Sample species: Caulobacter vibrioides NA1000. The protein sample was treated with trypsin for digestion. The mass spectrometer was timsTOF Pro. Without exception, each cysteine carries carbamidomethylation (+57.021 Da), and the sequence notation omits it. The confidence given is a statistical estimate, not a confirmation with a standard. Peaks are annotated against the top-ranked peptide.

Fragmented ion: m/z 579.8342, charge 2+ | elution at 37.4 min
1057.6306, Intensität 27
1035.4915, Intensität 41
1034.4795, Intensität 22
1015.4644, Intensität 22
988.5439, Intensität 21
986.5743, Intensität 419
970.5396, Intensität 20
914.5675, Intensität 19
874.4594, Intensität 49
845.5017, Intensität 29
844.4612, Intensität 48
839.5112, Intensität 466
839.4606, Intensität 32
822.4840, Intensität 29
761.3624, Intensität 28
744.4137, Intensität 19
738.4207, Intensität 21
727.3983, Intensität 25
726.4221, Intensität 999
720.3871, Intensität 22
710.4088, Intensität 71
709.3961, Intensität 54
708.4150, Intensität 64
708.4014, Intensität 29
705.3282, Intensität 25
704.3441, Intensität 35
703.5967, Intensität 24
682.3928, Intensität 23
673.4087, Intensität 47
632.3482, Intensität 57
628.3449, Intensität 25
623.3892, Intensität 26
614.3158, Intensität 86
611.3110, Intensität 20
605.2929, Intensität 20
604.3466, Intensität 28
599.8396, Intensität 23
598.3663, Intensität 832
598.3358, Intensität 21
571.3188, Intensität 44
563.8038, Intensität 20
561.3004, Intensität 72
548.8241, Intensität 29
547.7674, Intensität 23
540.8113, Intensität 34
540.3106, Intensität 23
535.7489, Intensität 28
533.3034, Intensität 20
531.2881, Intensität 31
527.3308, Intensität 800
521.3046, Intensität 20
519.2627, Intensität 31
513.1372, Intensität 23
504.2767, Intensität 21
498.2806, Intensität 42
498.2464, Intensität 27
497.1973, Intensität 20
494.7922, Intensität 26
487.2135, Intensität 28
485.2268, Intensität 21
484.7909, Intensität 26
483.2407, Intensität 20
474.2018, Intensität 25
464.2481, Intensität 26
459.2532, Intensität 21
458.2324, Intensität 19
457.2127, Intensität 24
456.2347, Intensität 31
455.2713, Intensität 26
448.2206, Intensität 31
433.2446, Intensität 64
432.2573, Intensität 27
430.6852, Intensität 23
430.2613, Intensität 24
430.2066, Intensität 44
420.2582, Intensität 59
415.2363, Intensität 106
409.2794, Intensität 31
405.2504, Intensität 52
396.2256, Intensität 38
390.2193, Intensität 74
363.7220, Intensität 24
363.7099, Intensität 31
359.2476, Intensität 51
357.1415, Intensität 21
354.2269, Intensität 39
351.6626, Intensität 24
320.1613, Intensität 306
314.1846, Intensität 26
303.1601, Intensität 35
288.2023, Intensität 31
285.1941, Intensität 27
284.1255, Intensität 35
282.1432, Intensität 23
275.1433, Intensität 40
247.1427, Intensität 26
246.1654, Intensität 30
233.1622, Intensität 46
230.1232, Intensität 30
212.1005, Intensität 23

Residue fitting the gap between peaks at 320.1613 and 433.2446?
Measured gap 113.0833 versus residue mass 113.0841: a match to leucine or isoleucine (L/I).

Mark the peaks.
320.1613 → b_3
363.7220 → y_7²⁺
405.2504 → a_4
415.2363 → b_4-H2O
420.2582 → y_8²⁺
433.2446 → b_4
527.3308 → y_5
561.3004 → b_5
571.3188 → precursor-NH3²⁺
598.3663 → y_6
604.3466 → a_6
632.3482 → b_6
709.3961 → y_7-NH3
726.4221 → y_7
822.4840 → y_8-NH3
839.5112 → y_8
986.5743 → y_9
1057.6306 → y_10

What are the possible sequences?
TAFLQAPALAR
Match probability: 99%
Not ruled out: none found

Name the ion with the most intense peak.
That peak, m/z 726.4221, is y_7: the last 7 residues (QAPALAR), charge 1+.